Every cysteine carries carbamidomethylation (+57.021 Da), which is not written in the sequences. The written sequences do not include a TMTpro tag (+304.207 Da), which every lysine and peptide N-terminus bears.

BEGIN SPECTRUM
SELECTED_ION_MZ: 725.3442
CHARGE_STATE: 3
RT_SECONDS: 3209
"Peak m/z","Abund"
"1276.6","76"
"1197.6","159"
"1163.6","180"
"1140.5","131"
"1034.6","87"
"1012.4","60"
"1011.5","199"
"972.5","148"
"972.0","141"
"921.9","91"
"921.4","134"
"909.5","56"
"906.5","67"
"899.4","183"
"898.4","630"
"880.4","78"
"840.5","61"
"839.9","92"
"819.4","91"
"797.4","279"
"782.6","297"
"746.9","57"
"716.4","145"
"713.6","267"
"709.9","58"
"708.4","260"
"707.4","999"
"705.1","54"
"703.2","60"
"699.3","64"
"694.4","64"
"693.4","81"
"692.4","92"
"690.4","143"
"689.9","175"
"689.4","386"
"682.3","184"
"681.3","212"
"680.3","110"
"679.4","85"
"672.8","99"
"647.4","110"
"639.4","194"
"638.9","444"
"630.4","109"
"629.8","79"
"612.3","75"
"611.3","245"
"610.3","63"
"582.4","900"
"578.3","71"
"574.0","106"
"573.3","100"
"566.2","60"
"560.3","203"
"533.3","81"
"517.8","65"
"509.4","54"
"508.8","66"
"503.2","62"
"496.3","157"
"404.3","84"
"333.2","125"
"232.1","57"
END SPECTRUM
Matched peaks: y2 at 232.1, y3 at 333.2, y4 at 496.3, y5 at 611.3, y6 at 682.3, y7 at 797.4, y8 at 898.4, y9 at 1011.5, y10 at 1140.5, b1 at 404.3, b2 at 533.3, b3 at 647.4, b5 at 819.4, b6 at 906.5, b7 at 1034.6, b7(2+) at 517.8, b8 at 1163.6, b8(2+) at 582.4, b9 at 1276.6, b9(2+) at 638.9, b10(2+) at 689.4, b11(2+) at 746.9, b12(2+) at 782.6, b13(2+) at 839.9, b14(2+) at 921.4, b15(2+) at 972.0, y8-H2O at 880.4, b8-H2O(2+) at 573.3, b9-H2O(2+) at 629.8, b10-H2O(2+) at 680.3, y5+i at 612.3, y8+i at 899.4, y9+i at 1012.4
Candidate: VENDGSQEITDADYTGR (confident)
Molecular formula: C83[13C]7H141N23[15N]2O37; Calculated monoisotopic mass: 2173.0096 Da; Precursor mass error: +0.5 ppm; Intensity explained: 58%; Bond coverage: 14 of 16; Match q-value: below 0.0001; Observed mass: 2173.011 Da; Order not fixed by the main ion series: D4-G5, G16-R17

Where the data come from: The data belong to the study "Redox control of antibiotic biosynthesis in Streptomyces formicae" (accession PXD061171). Sample species: Streptomyces formicae. Recorded for this sample: material: whole-cell biomass; medium: SFM agar; time: 5 days growth. The protease used was trypsin. Measured on Orbitrap Eclipse (CID). Fragment masses are of low resolution, good to about 0.5 m/z.